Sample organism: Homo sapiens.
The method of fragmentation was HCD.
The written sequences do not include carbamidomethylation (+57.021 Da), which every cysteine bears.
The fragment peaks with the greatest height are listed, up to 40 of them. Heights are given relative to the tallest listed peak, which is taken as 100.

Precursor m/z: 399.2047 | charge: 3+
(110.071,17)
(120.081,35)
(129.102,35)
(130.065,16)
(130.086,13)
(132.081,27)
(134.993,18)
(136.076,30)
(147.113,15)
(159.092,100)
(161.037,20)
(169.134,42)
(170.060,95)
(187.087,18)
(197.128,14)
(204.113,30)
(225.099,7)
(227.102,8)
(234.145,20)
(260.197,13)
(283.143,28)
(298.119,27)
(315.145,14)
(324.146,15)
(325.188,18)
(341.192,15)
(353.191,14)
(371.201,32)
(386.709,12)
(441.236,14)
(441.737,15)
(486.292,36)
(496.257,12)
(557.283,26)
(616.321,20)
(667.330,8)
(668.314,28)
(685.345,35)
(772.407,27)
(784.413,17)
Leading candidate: WQPVQWHSK
How sure: 0.99
Mods: none | Molecular formula: C57H78N16O13 | Precursor error: -1.0 ppm | From protein: Inhibitor of nuclear factor kappa-B kinase subunit beta (IKBKB, O14920) | Residues: 226-234 | Taxon: Homo sapiens | Neutral mass: 1194.592 Da
Annotated peaks: W immonium = 159.09; y1-H2O = 129.10; y5 = 685.35; y3 = 371.20; y5-NH3 = 668.31; b2-NH3 = 298.12; y4 = 557.28; y2 = 234.15; int QPV = 325.19; y6 = 784.41; H immonium = 110.07; y1 = 147.11; y7^2+ iso1 = 441.74; y7^2+ = 441.24; y3-H2O = 353.19; b2 = 315.15; y1-NH3 = 130.09; y8-H2O^2+ = 496.26; y5-H2O = 667.33